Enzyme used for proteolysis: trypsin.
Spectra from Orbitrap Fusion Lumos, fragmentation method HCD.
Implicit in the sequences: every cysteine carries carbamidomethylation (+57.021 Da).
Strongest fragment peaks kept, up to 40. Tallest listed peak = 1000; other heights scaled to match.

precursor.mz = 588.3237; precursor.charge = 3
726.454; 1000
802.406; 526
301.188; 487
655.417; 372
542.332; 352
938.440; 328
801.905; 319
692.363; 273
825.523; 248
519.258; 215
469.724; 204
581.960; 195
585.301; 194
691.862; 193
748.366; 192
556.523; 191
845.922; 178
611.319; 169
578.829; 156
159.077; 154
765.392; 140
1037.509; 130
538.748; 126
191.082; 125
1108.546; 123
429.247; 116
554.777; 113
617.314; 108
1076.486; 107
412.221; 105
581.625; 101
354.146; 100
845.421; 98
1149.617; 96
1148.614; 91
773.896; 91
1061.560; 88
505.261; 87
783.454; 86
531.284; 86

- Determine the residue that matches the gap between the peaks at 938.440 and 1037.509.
  Observed difference: 99.069. Matching residue: valine (V). Residue mass: 99.068.

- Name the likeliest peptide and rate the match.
  GKGNVEYW[Trp->Kynurenin]VALIQPGK
Conf.: 90%

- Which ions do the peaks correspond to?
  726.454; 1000 [y(7)]
802.406; 526 [none]
301.188; 487 [y(3)]
655.417; 372 [y(6)]
542.332; 352 [y(5)]
938.440; 328 [b(8)]
801.905; 319 [none]
692.363; 273 [none]
825.523; 248 [y(8)]
519.258; 215 [b(9)^2]
469.724; 204 [b(8)^2]
581.960; 195 [none]
585.301; 194 [b(6)]
691.862; 193 [none]
748.366; 192 [b(7)]
556.523; 191 [none]
845.922; 178 [none]
611.319; 169 [b(11)^2]
578.829; 156 [none]
159.077; 154 [none]
765.392; 140 [none]
1037.509; 130 [b(9)]
538.748; 126 [none]
191.082; 125 [none]
1108.546; 123 [b(10)]
429.247; 116 [y(4)]
554.777; 113 [b(10)^2]
617.314; 108 [none]
1076.486; 107 [none]
412.221; 105 [y(4)-17]
581.625; 101 [none]
354.146; 100 [int YW[Trp->Kynurenin]]
845.421; 98 [none]
1149.617; 96 [none]
1148.614; 91 [none]
773.896; 91 [none]
1061.560; 88 [none]
505.261; 87 [none]
783.454; 86 [none]
531.284; 86 [none]